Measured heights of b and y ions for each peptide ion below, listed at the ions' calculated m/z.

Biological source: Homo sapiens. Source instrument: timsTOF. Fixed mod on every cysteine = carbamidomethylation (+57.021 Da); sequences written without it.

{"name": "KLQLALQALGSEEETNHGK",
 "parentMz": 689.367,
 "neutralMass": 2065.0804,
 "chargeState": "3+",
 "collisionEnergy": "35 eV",
 "peakList": [[483.329,58,"b4"],[556.284,88,"y5"],[667.450,18,"b6"],[814.369,100,"y7"],[866.546,57,"b8"],[912.958,77,"y17++"],[1030.444,18,"y9"],[1087.465,9,"y10"],[1200.549,20,"y11"]]}

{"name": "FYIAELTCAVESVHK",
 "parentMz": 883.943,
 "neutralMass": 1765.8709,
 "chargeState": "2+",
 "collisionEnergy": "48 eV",
 "peakList": [[284.172,42,"y2"],[311.139,39,"b2"],[383.240,47,"y3"],[424.223,100,"b3"],[470.272,72,"y4"],[495.260,41,"b4"],[599.315,51,"y5"],[698.383,25,"y6"],[737.387,84,"b6"],[769.420,25,"y7"],[838.435,35,"b7"],[929.451,27,"y8"],[1030.499,31,"y9"],[1143.583,47,"y10"],[1272.625,84,"y11"],[1343.662,24,"y12"]]}

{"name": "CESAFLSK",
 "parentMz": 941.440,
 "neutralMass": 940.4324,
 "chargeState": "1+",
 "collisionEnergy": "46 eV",
 "peakList": [[347.229,88,"y3"],[377.113,91,"b3"],[448.150,64,"b4"],[494.297,64,"y4"],[595.218,93,"b5"],[652.366,100,"y6"],[795.334,74,"b7"]]}

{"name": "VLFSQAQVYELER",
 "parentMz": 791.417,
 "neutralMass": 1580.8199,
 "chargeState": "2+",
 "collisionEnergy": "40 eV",
 "peakList": [[360.228,40,"b3"],[417.246,82,"y3"],[447.260,43,"b4"],[546.288,34,"y4"],[575.319,42,"b5"],[646.356,43,"b6"],[709.352,45,"y5"],[774.414,41,"b7"],[808.420,81,"y6"],[873.483,51,"b8"],[936.479,100,"y7"],[1007.516,55,"y8"],[1135.574,32,"y9"],[1222.606,53,"y10"],[1369.675,7,"y11"]]}

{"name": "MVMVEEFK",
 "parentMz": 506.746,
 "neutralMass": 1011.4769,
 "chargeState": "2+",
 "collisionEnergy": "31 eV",
 "peakList": [[294.181,18,"y2"],[423.224,62,"y3"],[552.266,100,"y4"],[651.335,76,"y5"],[782.375,54,"y6"],[881.444,50,"y7"]]}

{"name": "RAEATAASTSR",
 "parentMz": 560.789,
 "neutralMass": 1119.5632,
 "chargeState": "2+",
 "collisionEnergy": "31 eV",
 "peakList": [[357.188,100,"b3"],[450.231,31,"y4"],[521.268,69,"y5"],[600.310,41,"b6"],[758.379,40,"b8"],[764.390,36,"y8"],[893.432,86,"y9"],[964.469,52,"y10"]]}

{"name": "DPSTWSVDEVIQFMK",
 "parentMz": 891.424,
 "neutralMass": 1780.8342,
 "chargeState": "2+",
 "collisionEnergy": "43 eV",
 "peakList": [[300.119,93,"b3"],[401.167,21,"b4"],[425.222,30,"y3"],[553.280,75,"y4"],[587.246,93,"b5"],[666.364,87,"y5"],[674.278,86,"b6"],[765.433,15,"y6"],[888.373,74,"b8"],[894.475,75,"y7"],[1009.502,80,"y8"],[1108.571,51,"y9"],[1195.603,100,"y10"],[1229.568,36,"b11"],[1482.730,55,"y12"]]}

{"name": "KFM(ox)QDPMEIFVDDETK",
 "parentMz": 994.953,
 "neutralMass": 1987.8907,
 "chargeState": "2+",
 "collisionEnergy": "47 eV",
 "peakList": [[248.160,74,"y2"],[492.230,47,"y4"],[607.257,100,"y5"],[666.292,60,"b5"],[853.394,22,"y7"],[894.385,60,"b7"],[966.478,22,"y8"],[1023.427,32,"b8"],[1283.580,63,"b10"]]}

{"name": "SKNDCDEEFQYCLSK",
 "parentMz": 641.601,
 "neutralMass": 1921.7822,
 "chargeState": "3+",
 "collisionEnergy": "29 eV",
 "peakList": [[216.134,42,"b2"],[303.121,100,"b5++"],[335.665,56,"y5++"],[425.156,55,"b7++"],[445.204,84,"b4"],[473.229,61,"y7++"],[507.260,42,"y4"],[537.750,57,"y8++"],[605.235,31,"b5"],[627.241,62,"b10++"],[670.323,66,"y5"],[720.262,60,"b6"],[798.381,28,"y6"],[849.304,53,"b7"],[945.450,41,"y7"],[978.347,34,"b8"],[1074.492,39,"y8"]]}

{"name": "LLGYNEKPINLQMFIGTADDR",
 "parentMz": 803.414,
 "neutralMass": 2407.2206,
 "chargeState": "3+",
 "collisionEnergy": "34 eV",
 "peakList": [[634.279,36,"y6"],[692.385,100,"b12++"],[747.363,42,"y7"],[894.432,36,"y8"],[1025.472,41,"y9"],[1091.533,53,"y19++"]]}

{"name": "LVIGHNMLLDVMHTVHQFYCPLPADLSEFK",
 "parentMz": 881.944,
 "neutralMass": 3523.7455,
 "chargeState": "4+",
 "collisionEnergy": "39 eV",
 "peakList": [[423.224,45,"y3"],[453.732,59,"y8++"],[510.256,31,"y4"],[623.340,18,"y5"],[638.816,98,"y11++"],[738.367,93,"y6"],[809.404,65,"y7"],[906.457,100,"y8"],[970.006,57,"b17++"],[1019.541,21,"y9"],[1095.028,43,"y18++"],[1116.594,40,"y10"],[1125.072,69,"b19++"],[1205.087,29,"b20++"],[1310.155,65,"b22++"]]}

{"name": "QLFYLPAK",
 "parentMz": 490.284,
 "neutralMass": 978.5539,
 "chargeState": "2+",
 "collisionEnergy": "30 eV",
 "peakList": [[315.203,100,"y3"],[389.218,65,"b3"],[428.287,70,"y4"],[591.350,79,"y5"],[738.419,40,"y6"],[851.503,38,"y7"]]}

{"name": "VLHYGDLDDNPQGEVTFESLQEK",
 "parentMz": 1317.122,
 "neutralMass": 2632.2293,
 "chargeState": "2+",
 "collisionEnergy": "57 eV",
 "peakList": [[350.219,90,"b3"],[513.282,79,"b4"],[604.330,52,"y5"],[685.330,14,"b6"],[733.373,61,"y6"],[798.414,73,"b7"],[913.441,100,"b8"],[1028.468,52,"b9"],[1080.557,70,"y9"],[1142.511,49,"b10"],[1553.687,32,"b14"]]}

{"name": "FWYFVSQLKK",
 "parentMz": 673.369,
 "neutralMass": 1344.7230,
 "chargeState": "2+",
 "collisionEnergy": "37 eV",
 "peakList": [[275.208,30,"y2"],[334.155,70,"b2"],[388.292,27,"y3"],[497.218,34,"b3"],[516.350,13,"y4"],[603.382,58,"y5"],[702.451,96,"y6"],[849.519,100,"y7"],[1012.583,18,"y8"],[1071.530,16,"b8"]]}